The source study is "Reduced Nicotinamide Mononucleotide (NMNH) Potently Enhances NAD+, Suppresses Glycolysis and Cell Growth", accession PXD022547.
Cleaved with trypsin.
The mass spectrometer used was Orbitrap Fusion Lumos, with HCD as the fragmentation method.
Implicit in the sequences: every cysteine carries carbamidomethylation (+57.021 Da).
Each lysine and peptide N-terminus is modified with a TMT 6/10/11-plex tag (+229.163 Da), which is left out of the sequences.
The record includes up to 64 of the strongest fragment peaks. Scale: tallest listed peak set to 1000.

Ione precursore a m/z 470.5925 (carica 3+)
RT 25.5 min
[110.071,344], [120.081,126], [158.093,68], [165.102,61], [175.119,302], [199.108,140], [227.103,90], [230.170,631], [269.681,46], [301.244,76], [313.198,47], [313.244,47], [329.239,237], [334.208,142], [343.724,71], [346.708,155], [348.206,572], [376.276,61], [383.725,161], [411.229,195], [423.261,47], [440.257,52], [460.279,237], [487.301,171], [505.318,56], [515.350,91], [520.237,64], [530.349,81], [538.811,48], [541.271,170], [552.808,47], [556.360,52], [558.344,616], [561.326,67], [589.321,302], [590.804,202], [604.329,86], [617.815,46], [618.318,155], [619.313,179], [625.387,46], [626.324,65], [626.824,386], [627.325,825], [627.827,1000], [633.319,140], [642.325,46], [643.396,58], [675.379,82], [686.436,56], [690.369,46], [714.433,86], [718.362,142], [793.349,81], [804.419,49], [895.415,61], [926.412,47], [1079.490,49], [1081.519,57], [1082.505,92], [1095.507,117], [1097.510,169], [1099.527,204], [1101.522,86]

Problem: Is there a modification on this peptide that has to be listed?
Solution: No modification to report.

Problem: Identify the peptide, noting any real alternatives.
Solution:
* VMEECKR | very high

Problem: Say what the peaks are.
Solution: 175.119 is y1; 346.708 is y3++; 411.229 is y4++; 541.271 is y6++; 329.239 is b1; 460.279 is b2; 589.321 is b3; 718.362 is b4; 158.093 is y1-NH3; 515.350 is y2-NH3; 675.379 is y3-NH3; 804.419 is y4-NH3; 301.244 is a1; 561.326 is a3; 690.369 is a4; 230.170 is intact tag

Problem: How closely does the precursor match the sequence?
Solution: The m/z should be 470.5930 in theory, so the error is -1.1 ppm.

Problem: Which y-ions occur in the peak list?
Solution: y1, y3, y4 and y6.

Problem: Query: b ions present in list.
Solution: b1, b2, b3 and b4.